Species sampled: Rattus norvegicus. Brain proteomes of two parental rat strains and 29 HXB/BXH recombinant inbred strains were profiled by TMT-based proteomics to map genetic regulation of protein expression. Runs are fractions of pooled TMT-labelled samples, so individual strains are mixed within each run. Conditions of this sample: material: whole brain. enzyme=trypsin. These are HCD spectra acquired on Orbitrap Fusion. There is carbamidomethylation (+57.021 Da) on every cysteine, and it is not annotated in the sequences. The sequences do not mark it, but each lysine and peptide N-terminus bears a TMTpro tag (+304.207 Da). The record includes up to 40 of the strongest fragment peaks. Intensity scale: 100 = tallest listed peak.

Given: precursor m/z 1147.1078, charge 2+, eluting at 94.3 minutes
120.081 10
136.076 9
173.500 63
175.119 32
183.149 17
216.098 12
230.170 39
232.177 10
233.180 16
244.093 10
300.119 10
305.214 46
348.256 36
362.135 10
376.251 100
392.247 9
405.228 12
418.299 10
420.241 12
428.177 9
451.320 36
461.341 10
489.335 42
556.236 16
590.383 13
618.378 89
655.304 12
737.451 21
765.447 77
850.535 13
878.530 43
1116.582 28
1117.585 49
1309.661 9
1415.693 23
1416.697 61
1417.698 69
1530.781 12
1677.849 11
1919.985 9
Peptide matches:
* ALEFIPSDQQVINEMVR (confidence 99%)
Theoretical neutral mass: 2292.2109 Da | Error: -4.3 ppm | Share of listed intensity explained: 60% | Backbone bonds with an ion: 8 of 16 | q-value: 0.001 | Protein match: Pumilio homolog 1 (Pum1, A6ISP6) | Observed mass: 2292.201 Da | Stretches of unproven order: P6-D8, Q9-E14, M15-V16
Assigned peaks:
* 175.119 = y1
* 405.228 = y3
* 1116.582 = y9
* 1415.693 = y12
* 376.251 = b1
* 489.335 = b2
* 618.378 = b3
* 765.447 = b4
* 878.530 = b5
* 348.256 = a1
* 461.341 = a2
* 590.383 = a3
* 737.451 = a4
* 850.535 = a5
* 216.098 = DQ-CO internal
* 244.093 = DQ internal
* 300.119 = PSD internal
* 428.177 = PSDQ internal
* 556.236 = PSDQQ internal
* 655.304 = PSDQQV internal
* 120.081 = Imm-F
* 305.214 = tag ion